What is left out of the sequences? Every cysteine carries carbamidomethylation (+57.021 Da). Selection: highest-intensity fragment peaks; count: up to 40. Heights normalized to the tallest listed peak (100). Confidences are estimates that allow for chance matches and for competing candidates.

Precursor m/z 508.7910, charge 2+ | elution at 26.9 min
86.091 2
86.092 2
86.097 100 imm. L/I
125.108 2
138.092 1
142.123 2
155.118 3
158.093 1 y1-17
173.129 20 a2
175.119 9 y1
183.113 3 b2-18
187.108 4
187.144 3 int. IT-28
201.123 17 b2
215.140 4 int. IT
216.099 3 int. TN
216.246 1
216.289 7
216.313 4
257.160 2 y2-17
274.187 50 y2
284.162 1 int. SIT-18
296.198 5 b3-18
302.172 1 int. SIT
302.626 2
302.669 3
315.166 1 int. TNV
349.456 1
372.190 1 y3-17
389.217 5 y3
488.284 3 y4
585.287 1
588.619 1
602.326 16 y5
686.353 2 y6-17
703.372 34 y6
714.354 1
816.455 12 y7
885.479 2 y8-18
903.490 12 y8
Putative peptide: LSITNVDVR
Conf.: 99%
Theoretical neutral mass: 1015.5662 Da; Matched intensity: 89%; Backbone bonds with an ion: 8 of 8; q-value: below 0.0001; Protein: Phosphoglycerate kinase (EmuJ_001043100, A0A068YDR2); Location: 6-14; Taxon: Echinococcus multilocularis; Observed mass: 1015.567 Da; Stretches of unproven order: none

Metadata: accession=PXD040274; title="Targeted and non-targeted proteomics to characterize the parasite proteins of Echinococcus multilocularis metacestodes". The sample originates from Echinococcus multilocularis. Sample details: material: metacestode vesicle tissue; method: nanoLC C18, Q Exactive, data-dependent label-free. The proteins were cleaved with trypsin. The fragmentation method was HCD.